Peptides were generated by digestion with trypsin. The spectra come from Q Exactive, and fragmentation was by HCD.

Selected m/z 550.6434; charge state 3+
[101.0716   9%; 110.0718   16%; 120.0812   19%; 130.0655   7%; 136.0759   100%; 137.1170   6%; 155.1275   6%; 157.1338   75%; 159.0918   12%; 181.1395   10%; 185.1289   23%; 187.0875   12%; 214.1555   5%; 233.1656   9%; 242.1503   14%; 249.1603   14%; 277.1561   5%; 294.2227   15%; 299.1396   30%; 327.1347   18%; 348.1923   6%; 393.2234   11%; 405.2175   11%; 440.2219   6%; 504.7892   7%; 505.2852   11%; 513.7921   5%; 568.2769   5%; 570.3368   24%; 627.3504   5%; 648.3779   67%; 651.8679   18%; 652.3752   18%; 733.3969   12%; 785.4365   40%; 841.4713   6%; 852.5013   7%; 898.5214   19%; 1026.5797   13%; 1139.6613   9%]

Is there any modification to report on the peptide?
Yes. What should be reported: a heavy SILAC label on R13.

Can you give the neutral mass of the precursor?
Subtract 1.00728 from the m/z and multiply the result by 3: 1648.908 Da.

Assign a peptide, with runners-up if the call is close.
- ALYYLQIHPQELR[Label:13C(6)] (almost certain)

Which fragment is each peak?
  136.0759 Imm-Y
  157.1338 a2
  648.3779 y5
  785.4365 y6
  299.1396 int(YY-CO)
  570.3368 y9++
  185.1289 b2
  898.5214 y7
  327.1347 int(YY)
  652.3752 y10++ isotope
  651.8679 y10++
  110.0718 Imm-H
  294.2227 y2
  242.1503 int(LQ)
  249.1603 int(LY-CO)
  1026.5797 y8
  733.3969 y11++
  393.2234 y6++
  505.2852 y8-NH3++
  181.1395 y1
  101.0716 Imm-Q
  1139.6613 y9
  504.7892 y8-H2O++
  440.2219 int(LYY)
  348.1923 b3
  277.1561 int(LY)
  513.7921 y8++
  568.2769 int(YYLQ)
  214.1555 int(LQ-CO)

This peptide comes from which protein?
DNA damage-binding protein 1 (DDB1, Q16531), residues 515 to 527.